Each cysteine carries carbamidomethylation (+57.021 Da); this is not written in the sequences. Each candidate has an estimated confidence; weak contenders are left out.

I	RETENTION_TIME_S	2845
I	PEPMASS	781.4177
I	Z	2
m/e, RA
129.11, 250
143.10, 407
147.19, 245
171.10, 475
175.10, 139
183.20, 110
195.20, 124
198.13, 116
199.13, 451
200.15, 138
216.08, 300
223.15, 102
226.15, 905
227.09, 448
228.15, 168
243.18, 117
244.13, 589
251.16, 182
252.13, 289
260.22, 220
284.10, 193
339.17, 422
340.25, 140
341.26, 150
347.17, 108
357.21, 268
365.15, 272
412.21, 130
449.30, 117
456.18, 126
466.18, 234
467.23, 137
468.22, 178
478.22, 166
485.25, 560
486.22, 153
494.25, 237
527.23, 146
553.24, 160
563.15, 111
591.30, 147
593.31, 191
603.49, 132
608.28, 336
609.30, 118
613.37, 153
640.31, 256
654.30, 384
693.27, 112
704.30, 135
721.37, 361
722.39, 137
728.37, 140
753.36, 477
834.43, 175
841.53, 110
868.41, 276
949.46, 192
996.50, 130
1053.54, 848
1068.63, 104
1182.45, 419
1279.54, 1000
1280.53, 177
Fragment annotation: {"b2-18": 226.15, "b2": 244.13, "y4": 485.25, "b3-18": 339.17, "b6": 721.37, "b5": 608.28, "a2": 216.08, "b3": 357.21, "y1-18": 129.11, "y1": 147.19, "b4": 494.25, "y2": 260.22, "b8": 949.46, "y4-17": 468.22, "b7": 834.43, "y5": 613.37, "y4 isotope": 486.22, "b5-17": 591.30, "y6": 728.37, "b6 isotope": 722.39, "b6-17": 704.30, "y10^2+": 603.49, "b5 isotope": 609.30, "y2-17": 243.18, "y7": 841.53, "y9": 1068.63}
Likeliest peptide: NELHNLLDKPQLQ [almost certain]
Chemical formula: C68H112N20O22; Theoretical neutral mass: 1560.8260 Da; Error: -3.3 ppm; Share of listed intensity explained: 41%; Backbone bonds with an ion: 10 of 12; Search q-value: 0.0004; Precursor neutral mass: 1560.821 Da; Termini: one end was not made by the enzyme

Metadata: The sample derives from Homo sapiens. For digestion, trypsin was used. Acquired on Q Exactive HF with HCD. The fragment scans are low resolution (about ±0.5 m/z).